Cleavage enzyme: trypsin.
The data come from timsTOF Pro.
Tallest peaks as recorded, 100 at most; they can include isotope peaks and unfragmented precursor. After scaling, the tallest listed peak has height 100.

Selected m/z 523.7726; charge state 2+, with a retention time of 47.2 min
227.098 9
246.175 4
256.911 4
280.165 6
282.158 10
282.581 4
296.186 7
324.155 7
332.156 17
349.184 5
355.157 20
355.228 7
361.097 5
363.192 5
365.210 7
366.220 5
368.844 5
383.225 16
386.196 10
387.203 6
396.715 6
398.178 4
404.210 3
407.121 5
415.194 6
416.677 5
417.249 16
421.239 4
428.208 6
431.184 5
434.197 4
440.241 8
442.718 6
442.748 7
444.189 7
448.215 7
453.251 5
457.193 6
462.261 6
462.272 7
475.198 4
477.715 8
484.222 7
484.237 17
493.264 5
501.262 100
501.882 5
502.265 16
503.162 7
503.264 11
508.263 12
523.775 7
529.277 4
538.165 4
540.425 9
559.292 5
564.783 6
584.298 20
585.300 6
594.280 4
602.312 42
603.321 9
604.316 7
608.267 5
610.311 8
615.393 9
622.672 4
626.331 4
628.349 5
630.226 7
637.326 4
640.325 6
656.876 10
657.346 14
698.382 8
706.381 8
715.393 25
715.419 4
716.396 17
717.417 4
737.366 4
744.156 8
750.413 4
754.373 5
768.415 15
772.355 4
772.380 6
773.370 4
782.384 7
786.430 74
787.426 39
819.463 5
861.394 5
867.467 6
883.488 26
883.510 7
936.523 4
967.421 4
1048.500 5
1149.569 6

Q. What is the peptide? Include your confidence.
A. YPALTPEQK [0.99]

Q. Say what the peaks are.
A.
b3: 332.156
internal PEQ: 355.157
internal PALT: 383.225
y3-H2O: 386.196
y3: 404.210
y4-NH3: 484.237
y4: 501.262
y4 M+1: 502.265
prec^2+: 523.775
y5-H2O: 584.298
y5-H2O M+1: 585.300
y5: 602.312
y5 M+1: 603.321
y6: 715.393
y6 M+1: 716.396
b7-H2O: 754.373
y7-H2O: 768.415
b7: 772.380
y7: 786.430
y8: 883.488

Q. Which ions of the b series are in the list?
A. b3 and b7.

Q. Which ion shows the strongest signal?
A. The peak at m/z 501.262 is assigned to y4, which represents the last 4 residues (PEQK), charge 1+.

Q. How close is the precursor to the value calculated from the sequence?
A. Error -13.1 ppm vs. calculated m/z 523.7795.